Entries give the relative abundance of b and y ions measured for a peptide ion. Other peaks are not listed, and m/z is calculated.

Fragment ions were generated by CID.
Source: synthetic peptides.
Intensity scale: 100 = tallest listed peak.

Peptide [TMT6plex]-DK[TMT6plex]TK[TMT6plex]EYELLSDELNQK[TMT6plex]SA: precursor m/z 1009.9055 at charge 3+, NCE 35
mz 345.197 | rel_int 4 | id b1
mz 445.269 | rel_int 1 | id y6 2+
mz 534.345 | rel_int 10 | id y3
mz 580.884 | rel_int 6 | id b4 2+
mz 645.405 | rel_int 31 | id b5 2+
mz 662.403 | rel_int 11 | id y4
mz 702.455 | rel_int 3 | id b2
mz 726.937 | rel_int 15 | id b6 2+
mz 776.446 | rel_int 25 | id y5
mz 788.425 | rel_int 2 | id y12 2+
mz 791.458 | rel_int 100 | id b7 2+
mz 803.503 | rel_int 4 | id b3
mz 848.000 | rel_int 55 | id b8 2+
mz 869.957 | rel_int 1 | id y13 2+
mz 889.530 | rel_int 35 | id y6
mz 904.542 | rel_int 70 | id b9 2+
mz 934.478 | rel_int 3 | id y14 2+
mz 948.058 | rel_int 18 | id b10 2+
mz 1018.573 | rel_int 28 | id y7
mz 1070.093 | rel_int 41 | id b12 2+
mz 1113.107 | rel_int 7 | id y15 2+
mz 1126.635 | rel_int 24 | id b13 2+
mz 1133.600 | rel_int 20 | id y8
mz 1160.761 | rel_int 3 | id b4
mz 1163.631 | rel_int 2 | id y16 2+
mz 1183.656 | rel_int 22 | id b14 2+
mz 1220.632 | rel_int 42 | id y9
mz 1247.686 | rel_int 17 | id b15 2+
mz 1289.803 | rel_int 3 | id b5
mz 1333.716 | rel_int 21 | id y10
mz 1342.260 | rel_int 8 | id y17 2+
mz 1426.315 | rel_int 3 | id b16 2+
mz 1446.800 | rel_int 13 | id y11
mz 1452.867 | rel_int 2 | id b6
mz 1575.843 | rel_int 4 | id y12
mz 1581.909 | rel_int 2 | id b7
mz 1694.993 | rel_int 2 | id b8
mz 1738.906 | rel_int 5 | id y13
mz 1808.077 | rel_int 1 | id b9
mz 1867.949 | rel_int 1 | id y14

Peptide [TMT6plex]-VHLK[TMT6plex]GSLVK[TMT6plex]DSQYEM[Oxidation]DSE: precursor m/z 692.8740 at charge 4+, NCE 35
mz 235.092 | rel_int 2 | id y2
mz 331.892 | rel_int 3 | id b5 3+
mz 350.119 | rel_int 3 | id y3
mz 468.823 | rel_int 1 | id b4 2+
mz 497.155 | rel_int 4 | id y4
mz 550.706 | rel_int 18 | id b9 3+
mz 589.048 | rel_int 16 | id b10 3+
mz 597.392 | rel_int 2 | id b7 2+
mz 618.059 | rel_int 16 | id b11 3+
mz 626.197 | rel_int 3 | id y5
mz 646.926 | rel_int 2 | id b8 2+
mz 660.745 | rel_int 63 | id b12 3+
mz 715.100 | rel_int 75 | id b13 3+
mz 758.114 | rel_int 100 | id b14 3+
mz 789.261 | rel_int 5 | id y6
mz 807.126 | rel_int 81 | id b15 3+
mz 814.086 | rel_int 1 | id y17 3+
mz 825.555 | rel_int 1 | id b9 2+
mz 845.468 | rel_int 86 | id b16 3+
mz 874.479 | rel_int 51 | id b17 3+
mz 883.069 | rel_int 2 | id b10 2+
mz 917.319 | rel_int 2 | id y7
mz 1004.351 | rel_int 2 | id y8

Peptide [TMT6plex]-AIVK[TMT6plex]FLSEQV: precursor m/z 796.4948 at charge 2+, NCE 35
mz 301.207 | rel_int 6 | id b1
mz 414.291 | rel_int 8 | id b2
mz 509.347 | rel_int 17 | id b5 2+
mz 513.360 | rel_int 8 | id b3
mz 565.889 | rel_int 30 | id b6 2+
mz 609.405 | rel_int 21 | id b7 2+
mz 673.926 | rel_int 54 | id b8 2+
mz 722.372 | rel_int 2 | id y6
mz 737.955 | rel_int 100 | id b9 2+
mz 870.618 | rel_int 6 | id b4
mz 1017.686 | rel_int 4 | id b5
mz 1079.630 | rel_int 8 | id y7
mz 1130.770 | rel_int 5 | id b6
mz 1178.698 | rel_int 10 | id y8
mz 1217.802 | rel_int 3 | id b7
mz 1291.782 | rel_int 6 | id y9
mz 1346.845 | rel_int 3 | id b8

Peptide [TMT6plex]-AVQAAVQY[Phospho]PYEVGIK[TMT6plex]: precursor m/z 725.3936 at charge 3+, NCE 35
mz 301.207 | rel_int 2 | id b1
mz 376.276 | rel_int 83 | id y1
mz 387.750 | rel_int 2 | id y5 2+
mz 400.276 | rel_int 3 | id b2
mz 469.281 | rel_int 1 | id y6 2+
mz 489.360 | rel_int 50 | id y2
mz 517.808 | rel_int 27 | id y7 2+
mz 528.334 | rel_int 7 | id b3
mz 546.381 | rel_int 100 | id y3
mz 599.371 | rel_int 5 | id b4
mz 639.323 | rel_int 24 | id y8 2+
mz 645.450 | rel_int 33 | id y4
mz 670.409 | rel_int 23 | id b5
mz 703.352 | rel_int 31 | id y9 2+
mz 752.886 | rel_int 6 | id y10 2+
mz 769.477 | rel_int 42 | id b6
mz 774.492 | rel_int 9 | id y5
mz 788.405 | rel_int 1 | id y11 2+
mz 823.923 | rel_int 2 | id y12 2+
mz 887.953 | rel_int 1 | id y13 2+
mz 897.536 | rel_int 24 | id b7
mz 937.556 | rel_int 2 | id y6
mz 1034.608 | rel_int 26 | id y7
mz 1140.565 | rel_int 70 | id b8
mz 1277.638 | rel_int 6 | id y8
mz 1400.681 | rel_int 2 | id b10

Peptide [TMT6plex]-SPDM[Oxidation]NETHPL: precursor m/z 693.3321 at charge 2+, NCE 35
mz 229.155 | rel_int 18 | id y2
mz 317.202 | rel_int 6 | id b1
mz 366.214 | rel_int 5 | id y3
mz 467.261 | rel_int 8 | id y4
mz 529.282 | rel_int 25 | id b3
mz 535.235 | rel_int 2 | id y9 2+
mz 579.258 | rel_int 100 | id b8 2+
mz 596.304 | rel_int 3 | id y5
mz 627.785 | rel_int 10 | id b9 2+
mz 676.317 | rel_int 6 | id b4
mz 790.360 | rel_int 3 | id b5
mz 857.382 | rel_int 11 | id y7
mz 919.403 | rel_int 26 | id b6
mz 1020.451 | rel_int 40 | id b7
mz 1069.462 | rel_int 7 | id y9
mz 1157.509 | rel_int 34 | id b8

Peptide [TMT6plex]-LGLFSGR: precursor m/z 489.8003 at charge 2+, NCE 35
mz 175.119 | rel_int 19 | id y1
mz 232.140 | rel_int 4 | id y2
mz 319.172 | rel_int 7 | id y3
mz 343.254 | rel_int 39 | id b1
mz 400.276 | rel_int 32 | id b2
mz 466.241 | rel_int 35 | id y4
mz 513.360 | rel_int 70 | id b3
mz 579.325 | rel_int 11 | id y5
mz 636.346 | rel_int 100 | id y6
mz 660.428 | rel_int 75 | id b4
mz 747.460 | rel_int 49 | id b5
mz 804.482 | rel_int 50 | id b6

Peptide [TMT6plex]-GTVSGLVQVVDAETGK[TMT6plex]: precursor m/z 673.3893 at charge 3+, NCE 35
mz 376.276 | rel_int 80 | id y1
mz 388.239 | rel_int 3 | id b2
mz 433.297 | rel_int 100 | id y2
mz 474.764 | rel_int 6 | id y7 2+
mz 487.308 | rel_int 14 | id b3
mz 524.298 | rel_int 3 | id y8 2+
mz 534.345 | rel_int 44 | id y3
mz 574.340 | rel_int 4 | id b4
mz 588.327 | rel_int 39 | id y9 2+
mz 631.361 | rel_int 9 | id b5
mz 637.861 | rel_int 11 | id y10 2+
mz 663.387 | rel_int 23 | id y4
mz 694.403 | rel_int 1 | id y11 2+
mz 722.914 | rel_int 1 | id y12 2+
mz 734.425 | rel_int 10 | id y5
mz 744.445 | rel_int 29 | id b6
mz 766.430 | rel_int 6 | id y13 2+
mz 815.964 | rel_int 6 | id y14 2+
mz 843.514 | rel_int 23 | id b7
mz 849.452 | rel_int 16 | id y6
mz 866.488 | rel_int 3 | id y15 2+
mz 948.520 | rel_int 6 | id y7
mz 971.572 | rel_int 20 | id b8
mz 1047.588 | rel_int 1 | id y8
mz 1070.641 | rel_int 10 | id b9
mz 1169.709 | rel_int 10 | id b10
mz 1284.736 | rel_int 3 | id b11

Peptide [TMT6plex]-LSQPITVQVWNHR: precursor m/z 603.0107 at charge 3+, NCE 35
mz 175.119 | rel_int 4 | id y1
mz 306.654 | rel_int 3 | id y4 2+
mz 312.178 | rel_int 14 | id y2
mz 343.254 | rel_int 7 | id b1
mz 356.188 | rel_int 7 | id y5 2+
mz 420.217 | rel_int 7 | id y6 2+
mz 426.221 | rel_int 71 | id y3
mz 430.286 | rel_int 5 | id b2
mz 469.751 | rel_int 17 | id y7 2+
mz 520.275 | rel_int 26 | id y8 2+
mz 558.345 | rel_int 100 | id b3
mz 576.817 | rel_int 4 | id y9 2+
mz 612.300 | rel_int 71 | id y4
mz 625.344 | rel_int 10 | id y10 2+
mz 655.398 | rel_int 3 | id b4
mz 689.373 | rel_int 5 | id y11 2+
mz 711.369 | rel_int 48 | id y5
mz 732.889 | rel_int 4 | id y12 2+
mz 768.482 | rel_int 41 | id b5
mz 816.957 | rel_int 9 | id b12 2+
mz 839.427 | rel_int 52 | id y6
mz 869.529 | rel_int 26 | id b6
mz 938.495 | rel_int 16 | id y7
mz 968.598 | rel_int 13 | id b7
mz 1039.543 | rel_int 31 | id y8
mz 1096.656 | rel_int 7 | id b8
mz 1195.725 | rel_int 3 | id b9

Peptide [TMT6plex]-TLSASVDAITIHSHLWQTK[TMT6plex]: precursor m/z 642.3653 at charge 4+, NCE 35
mz 303.195 | rel_int 3 | id y3 2+
mz 331.218 | rel_int 4 | id b1
mz 376.276 | rel_int 20 | id y1
mz 376.884 | rel_int 3 | id y7 3+
mz 396.234 | rel_int 4 | id y4 2+
mz 422.570 | rel_int 2 | id y8 3+
mz 444.302 | rel_int 10 | id b2
mz 452.776 | rel_int 10 | id y5 2+
mz 460.265 | rel_int 4 | id y9 3+
mz 477.323 | rel_int 47 | id y2
mz 493.947 | rel_int 12 | id y10 3+
mz 521.306 | rel_int 8 | id y6 2+
mz 531.334 | rel_int 10 | id b3
mz 531.642 | rel_int 8 | id y11 3+
mz 555.321 | rel_int 31 | id y12 3+
mz 564.822 | rel_int 16 | id y7 2+
mz 592.667 | rel_int 21 | id b15 3+
mz 593.663 | rel_int 21 | id y13 3+
mz 602.371 | rel_int 16 | id b4
mz 605.382 | rel_int 40 | id y3
mz 626.686 | rel_int 10 | id y14 3+
mz 633.351 | rel_int 60 | id y8 2+
mz 654.693 | rel_int 18 | id b16 3+
mz 655.697 | rel_int 7 | id y15 3+
mz 689.403 | rel_int 44 | id b5
mz 697.379 | rel_int 71 | id b17 3+
mz 719.909 | rel_int 13 | id b12 2+
mz 740.417 | rel_int 100 | id y10 2+
mz 746.081 | rel_int 2 | id y18 3+
mz 763.425 | rel_int 9 | id b13 2+
mz 788.472 | rel_int 15 | id b6
mz 791.461 | rel_int 14 | id y4
mz 796.959 | rel_int 44 | id y11 2+
mz 831.954 | rel_int 44 | id b14 2+
mz 888.496 | rel_int 46 | id b15 2+
mz 889.991 | rel_int 33 | id y13 2+
mz 903.498 | rel_int 16 | id b7
mz 904.545 | rel_int 10 | id y5
mz 939.525 | rel_int 2 | id y14 2+
mz 974.536 | rel_int 24 | id b8
mz 981.536 | rel_int 9 | id b16 2+
mz 983.041 | rel_int 4 | id y15 2+
mz 1041.604 | rel_int 1 | id y6
mz 1087.620 | rel_int 4 | id b9
mz 1128.636 | rel_int 8 | id y7
mz 1301.751 | rel_int 1 | id b11

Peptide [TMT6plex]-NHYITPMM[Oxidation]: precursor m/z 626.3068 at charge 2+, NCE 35
mz 297.094 | rel_int 6 | id y2
mz 344.213 | rel_int 1 | id b1
mz 394.146 | rel_int 70 | id y3
mz 429.737 | rel_int 3 | id b5 2+
mz 478.264 | rel_int 5 | id b6 2+
mz 481.272 | rel_int 4 | id b2
mz 495.194 | rel_int 31 | id y4
mz 543.784 | rel_int 21 | id b7 2+
mz 608.278 | rel_int 8 | id y5
mz 644.335 | rel_int 6 | id b3
mz 757.419 | rel_int 40 | id b4
mz 771.342 | rel_int 1 | id y6
mz 858.467 | rel_int 100 | id b5
mz 1086.560 | rel_int 5 | id b7

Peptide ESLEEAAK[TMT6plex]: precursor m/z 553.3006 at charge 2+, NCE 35
mz 217.082 | rel_int 2 | id b2
mz 330.166 | rel_int 8 | id b3
mz 376.276 | rel_int 100 | id y1
mz 445.263 | rel_int 11 | id y6 2+
mz 447.313 | rel_int 97 | id y2
mz 459.209 | rel_int 12 | id b4
mz 488.779 | rel_int 6 | id y7 2+
mz 518.350 | rel_int 61 | id y3
mz 588.251 | rel_int 19 | id b5
mz 647.393 | rel_int 34 | id y4
mz 659.288 | rel_int 33 | id b6
mz 730.325 | rel_int 30 | id b7
mz 776.435 | rel_int 15 | id y5
mz 889.519 | rel_int 3 | id y6

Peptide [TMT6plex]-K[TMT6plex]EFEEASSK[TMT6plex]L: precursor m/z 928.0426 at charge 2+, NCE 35
mz 489.360 | rel_int 11 | id y2
mz 561.316 | rel_int 3 | id b5 2+
mz 570.311 | rel_int 1 | id y8 2+
mz 576.392 | rel_int 14 | id y3
mz 587.428 | rel_int 28 | id b1
mz 596.834 | rel_int 1 | id b6 2+
mz 640.350 | rel_int 3 | id b7 2+
mz 663.424 | rel_int 21 | id y4
mz 683.866 | rel_int 2 | id b8 2+
mz 716.471 | rel_int 33 | id b2
mz 734.461 | rel_int 43 | id y5
mz 862.495 | rel_int 100 | id b9 2+
mz 863.539 | rel_int 48 | id b3
mz 992.582 | rel_int 48 | id b4
mz 1121.624 | rel_int 44 | id b5
mz 1139.615 | rel_int 35 | id y8
mz 1192.661 | rel_int 15 | id b6
mz 1268.657 | rel_int 31 | id y9
mz 1279.693 | rel_int 9 | id b7
mz 1366.725 | rel_int 6 | id b8